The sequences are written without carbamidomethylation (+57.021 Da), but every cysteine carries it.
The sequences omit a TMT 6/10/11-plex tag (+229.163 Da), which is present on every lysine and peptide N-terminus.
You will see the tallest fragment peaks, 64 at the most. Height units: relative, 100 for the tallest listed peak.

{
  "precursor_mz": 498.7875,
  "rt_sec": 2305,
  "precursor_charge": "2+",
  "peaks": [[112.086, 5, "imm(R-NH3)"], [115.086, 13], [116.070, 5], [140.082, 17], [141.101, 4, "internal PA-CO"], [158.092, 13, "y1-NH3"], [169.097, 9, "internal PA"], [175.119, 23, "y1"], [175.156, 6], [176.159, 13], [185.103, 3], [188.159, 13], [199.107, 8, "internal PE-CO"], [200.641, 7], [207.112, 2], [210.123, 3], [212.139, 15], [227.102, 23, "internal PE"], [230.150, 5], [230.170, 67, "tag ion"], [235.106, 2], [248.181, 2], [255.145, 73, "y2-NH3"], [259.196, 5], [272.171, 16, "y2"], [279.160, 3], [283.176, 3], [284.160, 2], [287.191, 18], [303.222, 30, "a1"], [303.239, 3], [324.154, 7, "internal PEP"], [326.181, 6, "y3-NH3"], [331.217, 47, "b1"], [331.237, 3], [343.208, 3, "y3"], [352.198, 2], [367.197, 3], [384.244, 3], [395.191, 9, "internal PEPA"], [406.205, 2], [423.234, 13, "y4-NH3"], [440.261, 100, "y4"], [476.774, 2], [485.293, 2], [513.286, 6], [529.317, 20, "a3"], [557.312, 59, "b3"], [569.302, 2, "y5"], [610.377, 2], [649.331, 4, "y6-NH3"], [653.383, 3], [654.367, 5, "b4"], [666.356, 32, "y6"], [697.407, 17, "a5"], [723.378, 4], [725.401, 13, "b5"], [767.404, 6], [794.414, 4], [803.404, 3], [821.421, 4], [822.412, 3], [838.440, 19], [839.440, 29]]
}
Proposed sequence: TPEPAPR (99%)
Mods: only the fixed ones
Precursor error: +0.2 ppm
Explained intensity: 72%
Backbone bonds with an ion: 6 of 6
Measured neutral mass: 995.560 Da
Order not fixed by the main ion series: none

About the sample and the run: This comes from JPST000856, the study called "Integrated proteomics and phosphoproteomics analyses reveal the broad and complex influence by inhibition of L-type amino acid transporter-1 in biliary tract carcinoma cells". Derived from Homo sapiens. Recorded for this sample: strain: KKU-213; material: biliary tract cancer cells; extract: whole proteome. Digestion enzyme: trypsin. Data acquired on Q Exactive.